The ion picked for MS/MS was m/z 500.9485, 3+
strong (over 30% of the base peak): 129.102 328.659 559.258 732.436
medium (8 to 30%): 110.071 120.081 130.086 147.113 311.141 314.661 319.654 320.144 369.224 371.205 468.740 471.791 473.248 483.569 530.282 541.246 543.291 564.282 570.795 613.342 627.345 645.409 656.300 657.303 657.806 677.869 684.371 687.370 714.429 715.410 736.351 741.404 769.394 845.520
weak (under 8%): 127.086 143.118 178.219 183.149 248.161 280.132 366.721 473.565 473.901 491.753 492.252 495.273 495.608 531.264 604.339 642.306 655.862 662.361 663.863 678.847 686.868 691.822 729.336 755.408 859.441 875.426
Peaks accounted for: y_6 (732.436); b_6 (559.258); y_1-H2O (129.102); b_7++ (328.659); b_7-H2O++ (319.654); y_7 (845.520); b_13++ (677.869); b_7-NH3++ (320.144); b_6-H2O (541.246); b_11++ (570.795); y_1 (147.113); y_6-NH3 (715.410); y_1-NH3 (130.086); a_8 (741.404); y_5 (645.409); y_8++ (471.791); b_8 (769.394); b_12++ (627.345); y_6-H2O (714.429); a_6 (531.264); y_2 (248.161); precursor-NH3+++ isotope (495.608); precursor-NH3+++ (495.273); y_6++ (366.721); b_6++ (280.132)
Best hit: SGRGNSPISQRITK
Confidence: 0.99
Other contenders: none close
Modifications: none | Elemental formula: C61H109N23O21 | Backbone bonds with an ion: 7 of 13 | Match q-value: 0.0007 | Protein match: Cytochrome P450 2C8 (CYP2C8, P10632) | Precursor neutral mass: 1499.824 Da

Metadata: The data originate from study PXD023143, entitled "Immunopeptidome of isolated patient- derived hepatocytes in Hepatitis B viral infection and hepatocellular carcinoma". Sample: Homo sapiens. Sample conditions: extract: HLA-I bound peptides (immunoprecipitation). Note that the peptides were measured with no protease digestion. Measured on Orbitrap Fusion Lumos (HCD).